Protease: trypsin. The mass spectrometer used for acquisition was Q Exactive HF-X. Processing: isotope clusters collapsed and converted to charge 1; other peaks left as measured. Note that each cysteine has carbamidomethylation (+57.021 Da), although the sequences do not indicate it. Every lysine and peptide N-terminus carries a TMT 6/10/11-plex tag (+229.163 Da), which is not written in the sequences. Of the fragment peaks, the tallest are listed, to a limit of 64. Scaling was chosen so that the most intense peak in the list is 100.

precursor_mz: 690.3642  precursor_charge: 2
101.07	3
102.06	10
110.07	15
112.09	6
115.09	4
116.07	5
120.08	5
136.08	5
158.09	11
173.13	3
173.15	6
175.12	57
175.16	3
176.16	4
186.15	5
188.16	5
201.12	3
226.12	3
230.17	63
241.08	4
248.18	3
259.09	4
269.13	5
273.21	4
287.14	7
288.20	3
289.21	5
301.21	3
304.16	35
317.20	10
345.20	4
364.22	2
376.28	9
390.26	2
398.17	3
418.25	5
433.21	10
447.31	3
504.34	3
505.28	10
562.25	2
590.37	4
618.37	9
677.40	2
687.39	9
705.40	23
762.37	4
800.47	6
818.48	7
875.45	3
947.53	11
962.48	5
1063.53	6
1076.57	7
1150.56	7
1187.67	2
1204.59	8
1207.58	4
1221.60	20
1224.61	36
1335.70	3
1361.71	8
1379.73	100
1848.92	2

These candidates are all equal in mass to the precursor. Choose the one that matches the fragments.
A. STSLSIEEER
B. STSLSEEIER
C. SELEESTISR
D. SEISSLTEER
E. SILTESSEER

The peptide is STSLSIEEER (A). b and y ions that find a matching peak: 16 for A, 12 for B, 3 for C, 7 for D and 7 for E.

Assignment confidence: secure, 99%
Matched peaks: [(175.12, "y1+"), (304.16, "y2+"), (433.21, "y3+"), (562.25, "y4+"), (762.37, "y6+"), (875.45, "y7+"), (962.48, "y8+"), (1063.53, "y9+"), (317.20, "b1+"), (418.25, "b2+"), (505.28, "b3+"), (618.37, "b4+"), (705.40, "b5+"), (818.48, "b6+"), (947.53, "b7+"), (1076.57, "b8+"), (158.09, "y1-NH3+"), (287.14, "y2-NH3+"), (687.39, "b5-H2O+"), (800.47, "b6-H2O+"), (289.21, "a1+"), (390.26, "a2+"), (590.37, "a4+"), (677.40, "a5+"), (1379.73, "parent+"), (102.06, "E immonium"), (112.09, "R-NH3 immonium"), (230.17, "cleaved tag")]